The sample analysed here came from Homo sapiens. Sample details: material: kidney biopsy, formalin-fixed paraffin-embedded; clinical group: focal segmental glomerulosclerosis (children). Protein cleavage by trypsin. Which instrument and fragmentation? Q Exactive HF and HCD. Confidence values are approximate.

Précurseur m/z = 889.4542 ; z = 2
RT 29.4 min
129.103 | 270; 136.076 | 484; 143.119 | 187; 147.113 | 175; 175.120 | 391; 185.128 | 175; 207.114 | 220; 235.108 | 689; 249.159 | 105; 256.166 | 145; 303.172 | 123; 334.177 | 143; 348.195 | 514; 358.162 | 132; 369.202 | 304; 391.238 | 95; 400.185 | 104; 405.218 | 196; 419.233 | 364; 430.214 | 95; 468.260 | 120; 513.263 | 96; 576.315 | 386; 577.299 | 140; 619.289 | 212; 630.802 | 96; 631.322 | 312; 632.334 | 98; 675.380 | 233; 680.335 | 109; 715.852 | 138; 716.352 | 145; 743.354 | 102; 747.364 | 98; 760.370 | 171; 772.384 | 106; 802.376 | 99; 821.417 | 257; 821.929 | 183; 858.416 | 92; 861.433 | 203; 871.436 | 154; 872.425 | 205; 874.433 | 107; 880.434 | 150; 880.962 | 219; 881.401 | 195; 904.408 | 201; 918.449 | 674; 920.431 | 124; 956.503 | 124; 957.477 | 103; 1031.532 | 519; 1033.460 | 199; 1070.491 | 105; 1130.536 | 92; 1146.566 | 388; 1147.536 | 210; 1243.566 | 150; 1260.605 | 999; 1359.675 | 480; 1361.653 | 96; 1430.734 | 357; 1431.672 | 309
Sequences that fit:
  YAIAVNDLGTEYVH[Carbamidomethyl]R, 0.90
Intensity explained: 60% | Residues whose order the peaks leave open: Y1-A2
Ion assignments: {"y10": 1260.61, "b2": 235.11, "y7": 918.45, "y8": 1031.53, "b3": 348.20, "immonium Y": 136.08, "y11": 1359.68, "y1": 175.12, "y9": 1146.57, "b4": 419.23, "y4": 631.32, "y2": 369.20, "a2": 207.11, "y6": 861.43, "int(AI)": 185.13, "y5": 760.37, "y10-NH3": 1243.57, "precursor-H2O²⁺": 880.43, "int(AIA)": 256.17, "y12²⁺ iso1": 716.35, "y12²⁺": 715.85, "y3": 468.26, "y11²⁺": 680.34, "y13²⁺": 772.38, "int(AVND)": 400.19, "y5-NH3": 743.35, "b14²⁺": 802.38, "b6": 632.33, "b7": 747.36, "y10²⁺": 630.80, "a4": 391.24, "b11-NH3": 1130.54}